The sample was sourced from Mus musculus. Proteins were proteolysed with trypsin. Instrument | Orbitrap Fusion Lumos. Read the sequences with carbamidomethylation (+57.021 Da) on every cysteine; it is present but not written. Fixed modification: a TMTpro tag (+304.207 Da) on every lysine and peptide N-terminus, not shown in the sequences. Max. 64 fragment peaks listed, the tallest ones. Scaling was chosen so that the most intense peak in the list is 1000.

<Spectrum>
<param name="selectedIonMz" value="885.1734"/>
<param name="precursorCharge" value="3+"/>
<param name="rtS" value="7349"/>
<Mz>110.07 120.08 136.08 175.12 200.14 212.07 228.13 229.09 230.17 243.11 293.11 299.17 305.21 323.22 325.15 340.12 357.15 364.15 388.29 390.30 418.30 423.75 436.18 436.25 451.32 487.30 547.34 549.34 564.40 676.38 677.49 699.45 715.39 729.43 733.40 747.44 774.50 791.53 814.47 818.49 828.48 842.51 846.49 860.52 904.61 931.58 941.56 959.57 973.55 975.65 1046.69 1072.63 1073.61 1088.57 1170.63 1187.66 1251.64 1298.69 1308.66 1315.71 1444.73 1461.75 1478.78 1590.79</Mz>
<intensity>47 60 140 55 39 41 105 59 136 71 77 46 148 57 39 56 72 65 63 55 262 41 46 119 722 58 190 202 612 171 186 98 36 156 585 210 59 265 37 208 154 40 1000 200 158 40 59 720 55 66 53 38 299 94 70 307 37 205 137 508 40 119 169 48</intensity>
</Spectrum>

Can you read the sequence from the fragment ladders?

Since the precursor at m/z 885.1734 has charge 3+, its neutral mass is 2652.498 Da.

Take water plus a proton (19.018) as the start and read the y series from the C-terminus:
y1 451.32: +432.30 = K(+304.21)
y2 564.40: +113.08 = L/I
y3 677.49: +113.09 = L/I
y4 791.53: +114.04 = N
y5 904.61: +113.08 = L/I
y6 975.65: +71.04 = A
y7 1046.69: +71.04 = A
Subtracting the last y ion from MH+: 1606.82 = a stretch that the mass alone does not identify

Series: b; read from: N-terminus; start: a proton (1.007):
b1 418.30: +417.29 = L/I with the terminal +304.21
b2 547.34: +129.04 = E
b3 676.38: +129.04 = E
b4 733.40: +57.02 = G
b5 846.49: +113.09 = L/I
b6 959.57: +113.08 = L/I
b7 1073.61: +114.04 = N
b8 1187.66: +114.05 = N
b9 1315.71: +128.05 = Q
b10 1478.78: +163.07 = Y

Across the two ladders, b 1478.78 to the complement of y 1046.69: 129.04 = E

Sequence matched: LEEGLLNNQYEAALNLLK (theoretical mass 2652.498 Da). The steps do not tell L from I, so the letters chosen there are not shown by the ladders.

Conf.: firm
Assigned peaks: 136.08 (immonium Y), 200.14 (internal LN-28), 228.13 (internal LN), 229.09 (internal NN), 243.11 (internal NQ), 293.11 (internal YE), 299.17 (internal ALN), 305.21 (intact tag), 357.15 (internal NNQ), 364.15 (internal YEA), 390.30 (a1), 418.30 (b1), 451.32 (y1), 547.34 (b2), 564.40 (y2), 676.38 (b3), 677.49 (y3), 715.39 (b4-18), 733.40 (b4), 774.50 (y4-17), 791.53 (y4), 818.49 (a5), 828.48 (b5-18), 846.49 (b5), 904.61 (y5), 931.58 (a6), 941.56 (b6-18), 959.57 (b6), 975.65 (y6), 1046.69 (y7), 1073.61 (b7), 1170.63 (b8-17), 1187.66 (b8), 1298.69 (b9-17), 1315.71 (b9), 1461.75 (b10-17), 1478.78 (b10), 1590.79 (b11-17)
Looks chimeric with: MLPTIIADNAGYDSADLVAQLR [z=3] - 175.12 (y1), 487.30 (y4), 549.34 (b2), 699.45 (y6), 747.44 (b4), 814.47 (y7), 860.52 (b5)